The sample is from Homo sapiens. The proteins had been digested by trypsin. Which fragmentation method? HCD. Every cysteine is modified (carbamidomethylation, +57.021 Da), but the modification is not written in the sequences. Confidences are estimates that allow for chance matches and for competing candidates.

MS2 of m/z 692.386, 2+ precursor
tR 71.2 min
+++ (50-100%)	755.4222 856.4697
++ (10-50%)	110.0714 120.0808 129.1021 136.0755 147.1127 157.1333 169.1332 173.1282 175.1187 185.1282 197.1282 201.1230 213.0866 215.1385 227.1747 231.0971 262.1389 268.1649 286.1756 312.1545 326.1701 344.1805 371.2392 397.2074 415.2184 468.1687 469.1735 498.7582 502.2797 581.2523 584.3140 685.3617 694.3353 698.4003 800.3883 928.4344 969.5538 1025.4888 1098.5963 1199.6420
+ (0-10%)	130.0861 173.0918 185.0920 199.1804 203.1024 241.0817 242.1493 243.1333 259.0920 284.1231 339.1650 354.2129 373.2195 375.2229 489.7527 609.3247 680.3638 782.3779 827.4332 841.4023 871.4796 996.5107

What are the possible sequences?
LATQ[Deamidated]LTGPVMPVR
Confidence: 99%

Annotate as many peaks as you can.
[(157.1333, "a2"), (169.1332, "int PV-28"), (173.0918, "int AT"), (175.1187, "y1"), (185.1282, "b2"), (197.1282, "int PV"), (203.1024, "int TQ[Deamidated]-28"), (213.0866, "int TQ[Deamidated]-18"), (215.1385, "int LT"), (231.0971, "int TQ[Deamidated]"), (243.1333, "int Q[Deamidated]L"), (268.1649, "b3-18"), (286.1756, "b3"), (326.1701, "int TQ[Deamidated]L-18"), (344.1805, "int TQ[Deamidated]L"), (354.2129, "y3-17"), (371.2392, "y3"), (397.2074, "b4-18"), (415.2184, "b4"), (502.2797, "y4"), (698.4003, "y6"), (755.4222, "y7"), (856.4697, "y8"), (969.5538, "y9"), (996.5107, "b10-17"), (1098.5963, "y10"), (1199.6420, "y11")]